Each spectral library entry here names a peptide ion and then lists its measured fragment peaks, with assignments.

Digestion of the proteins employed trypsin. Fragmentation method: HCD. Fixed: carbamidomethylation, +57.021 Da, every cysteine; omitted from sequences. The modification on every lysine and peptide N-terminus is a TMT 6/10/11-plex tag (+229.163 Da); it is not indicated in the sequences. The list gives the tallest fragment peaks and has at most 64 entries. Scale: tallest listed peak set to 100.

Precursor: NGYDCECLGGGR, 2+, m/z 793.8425
112.086	14 (imm R-NH3)
115.086	7
116.070	6
133.042	29 (imm C(cam))
136.075	6 (imm Y)
158.091	26 (y1-NH3)
172.107	5
173.148	9
175.118	30 (y1)
186.152	9
188.158	12
215.112	11 (y2-NH3)
230.169	79 (cleaved tag)
246.126	8
247.195	7
272.134	7 (y3-NH3)
289.160	6 (y3)
290.079	11 (int CE)
316.216	16 (a1)
329.155	19 (y4-NH3)
344.211	29 (b1)
346.181	15 (y4)
359.099	6
373.237	6 (a2)
376.274	12
401.232	22 (b2)
442.241	5 (y5-NH3)
450.108	9 (int CEC)
459.265	16 (y5)
536.299	16 (a3)
564.294	21 (b3)
602.268	7 (y6-NH3)
607.336	6
619.293	35 (y6)
662.291	7 (b4-NH3)
679.320	75 (b4)
729.428	31
748.338	26 (y7)
784.836	6 (p-H2O++)
785.328	24 (p-NH3++)
811.355	10 (a5)
817.355	7
839.348	25 (b5)
891.334	7 (y8-NH3)
908.364	100 (y8)
940.396	23 (a6)
968.390	48 (b6)
1006.363	7 (y9-NH3)
1023.390	18 (y9)
1037.410	15
1100.426	20 (a7)
1128.420	31 (b7)
1186.453	12 (y10)
1213.508	7 (a8)
1241.503	5 (b8)
1243.473	34 (y11)
1340.487	11
1357.516	26
1411.529	15
1412.529	16
1414.538	20
1428.554	19
1429.552	69
1431.562	59
Chance of being right: 0.99

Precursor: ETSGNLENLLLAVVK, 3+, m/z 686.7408
119.392	3
120.080	2
143.117	2
172.070	2 (int GN)
183.111	4
185.127	6 (int LA)
199.179	5 (int LL-CO)
200.138	7 (int NL-CO)
226.081	11 (int EN-H2O)
227.174	7 (int LL)
228.133	4 (int NL)
230.169	23 (cleaved tag)
240.133	6
243.132	5 (int LE)
244.091	8 (int EN)
284.195	2 (int LAV)
293.654	3
294.143	2
298.211	2 (int LLA)
341.215	2 (int NLL)
357.174	6 (int NLE)
359.209	4 (b1)
359.680	6
376.273	53 (y1)
393.710	4
402.224	3
407.708	5
416.221	22
460.257	7 (b2)
472.229	7
474.339	2
475.341	68 (y2)
480.742	18
528.758	3
529.250	7
537.763	10
547.288	14 (b3)
574.408	45 (y3)
585.795	2
594.304	41
604.309	15 (b4)
621.336	2
628.335	3
645.444	53 (y4)
690.356	7 (a5)
717.351	2
718.351	100 (b5)
758.527	30 (y5)
803.439	7 (a6)
814.412	2 (b6-NH3)
831.364	2
831.433	51 (b6)
871.610	7 (y6)
932.479	4 (a7)
943.448	3 (b7-NH3)
960.475	45 (b7)
1029.499	2
1046.522	4 (a8)
1056.508	2 (b8-H2O)
1057.493	4 (b8-NH3)
1074.517	60 (b8)
1159.606	2 (a9)
1187.601	13 (b9)
1300.687	3 (b10)
Chance of being right: 0.99

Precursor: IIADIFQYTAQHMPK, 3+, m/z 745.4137
110.070	37 (imm H)
112.155	3
115.074	5
117.090	6
120.009	3
120.080	43 (imm F)
133.085	26
136.075	16 (imm Y)
144.117	3
147.101	11
150.895	3
155.069	4
177.111	6
193.107	12
203.069	3
208.365	3
222.223	3
226.947	4
226.955	5
230.169	29 (cleaved tag)
236.056	3
247.106	3
249.097	5
251.885	4
253.189	4
269.105	4 (int HM)
276.133	10 (int FQ)
277.441	3
315.257	8 (a1)
315.677	3
343.252	14 (b1)
368.179	5
369.538	3
371.215	3 (y4++)
376.273	26 (y1)
455.138	3
456.335	14 (b2)
472.323	12
473.325	100 (y2)
522.348	3
522.701	3
527.374	6 (b3)
543.004	3
546.848	4
562.681	4
604.366	24 (y3)
641.394	5
642.397	71 (b4)
741.424	13 (y4)
754.476	7
755.481	65 (b5)
771.628	4
852.453	4 (y5-NH3)
874.552	7 (a6)
893.799	4
902.546	37 (b6)
919.580	6
1002.614	4 (a7)
1030.604	21 (b7)
1193.667	8 (b8)
1294.715	7 (b9)
Chance of being right: 0.99

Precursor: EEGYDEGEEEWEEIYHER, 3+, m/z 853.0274
110.071	31 (imm H)
132.080	9
136.075	26 (imm Y)
141.065	4
159.076	7 (int EG-CO)
159.091	92 (imm W)
169.060	4 (int EG-H2O)
170.044	4
170.059	5
175.118	32 (y1)
187.070	20 (int EG)
216.101	4
230.169	16 (cleaved tag)
231.096	6 (int EE-CO)
241.081	15 (int EE-H2O)
245.075	12 (int DE)
259.091	15 (int EE)
267.107	7 (int HE)
270.122	5
273.133	4 (int YH-CO)
288.133	5 (int EW-CO)
298.101	7 (int EGE-H2O)
298.117	6 (int EW-H2O)
299.100	4
301.128	12 (int YH)
304.160	14 (y2)
316.112	4 (int EGE)
316.127	7 (int EW)
331.216	6 (a1)
359.211	14 (b1)
424.192	14 (y3-NH3)
430.170	4 (int YHE)
441.218	25 (y3)
445.171	6 (int EEW)
460.258	6 (a2)
488.252	20 (b2)
545.273	33 (b3)
572.753	4 (y8-NH3++)
587.253	8 (y4-NH3)
604.280	42 (y4)
672.294	4
680.341	18 (a4)
708.335	37 (b4)
717.363	29 (y5)
751.377	4
823.361	100 (b5)
828.393	5 (y6-H2O)
829.385	4 (y6-NH3)
846.404	42 (y6)
924.408	9 (a6)
952.402	38 (b6)
957.435	9 (y7-H2O)
975.446	48 (y7)
1009.424	43 (b7)
1110.472	15 (a8)
1138.465	34 (b8)
1161.524	32 (y8)
1239.514	6 (a9)
1267.507	20 (b9)
1272.555	5 (y9-H2O)
1290.566	13 (y9)
1368.555	6 (a10)
1396.549	22 (b10)
1419.607	8 (y10)
Chance of being right: 0.99

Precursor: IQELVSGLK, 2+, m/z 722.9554
110.071	6
112.086	3
120.080	6
136.075	5
173.149	4
175.118	8
175.155	3
186.152	4
188.158	7
229.165	4
230.169	100 (cleaved tag)
248.179	2
258.107	5 (int QE)
315.258	29 (a1)
343.252	28 (b1)
348.153	2
371.190	6 (int QEL)
376.273	24 (y1)
409.216	2
414.289	2
443.315	4 (a2)
471.310	18 (b2)
489.357	6 (y2)
543.330	4
546.377	17 (y3)
572.357	13 (a3)
600.351	40 (b3)
633.409	34 (y4)
685.441	7 (a4)
690.396	3
713.434	38 (b4)
713.950	3 (p-H2O++)
732.477	14 (y5)
761.433	6
784.507	4 (a5)
790.369	2
812.502	19 (b5)
845.560	12 (y6)
871.538	2 (a6)
899.533	8 (b6)
903.429	2
908.500	2
938.542	3 (b7-H2O)
956.549	8 (b7)
974.599	7 (y7)
1037.541	3
1041.643	3 (a8)
1043.590	2
1069.640	5 (b8)
1084.649	2 (y8-H2O)
1085.635	4 (y8-NH3)
1087.653	2
1102.659	13 (y8)
1103.507	4
1215.745	5
1216.593	2
1272.770	2
1286.779	7
1287.780	15
1288.630	4
1289.790	9
1290.639	2
1290.787	9
1291.637	2
Chance of being right: 0.99

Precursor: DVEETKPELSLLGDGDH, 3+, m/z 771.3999
110.070	68 (imm H)
156.076	100 (y1)
188.158	2
199.106	2 (int PE-CO)
201.122	3 (int LS)
205.107	2
225.097	3
227.102	5 (int PE)
230.169	28 (cleaved tag)
236.065	3
253.092	6 (y2-H2O)
271.102	12 (y2)
273.211	3
293.087	3
310.113	7 (y3-H2O)
328.123	18 (y3)
340.185	3 (int PEL)
345.195	17 (b1)
409.205	4
416.269	4 (a2)
427.216	2 (int PELS)
443.149	6 (y4)
444.263	6 (b2)
458.185	2
482.160	5 (y5-H2O)
500.170	17 (y5)
545.309	2 (a3)
566.830	10
571.823	2 (b6-H2O++)
573.304	10 (b3)
580.828	26 (b6++)
595.243	3 (y6-H2O)
613.254	8 (y6)
674.351	3 (a4)
679.878	7
693.875	27 (b8++)
702.346	11 (b4)
726.336	2 (y7)
736.418	7
750.417	15 (b9++)
765.728	3 (p-NH3+++)
779.934	8
784.927	15 (b10-H2O++)
793.932	35 (b10++)
803.392	7 (b5)
813.368	3 (y8)
820.418	8
836.476	8
836.978	10
841.469	6 (b11-H2O++)
850.474	15 (b11++)
907.016	5 (b12++)
931.484	3
936.027	3
985.511	3
993.039	8 (b14++)
993.541	11 (b14++ isotope)
1003.523	7
1005.531	4
1022.050	2
1078.535	2
1079.060	8 (b16++)
1152.546	5 (y11)
1160.650	4 (b6)
Chance of being right: 0.99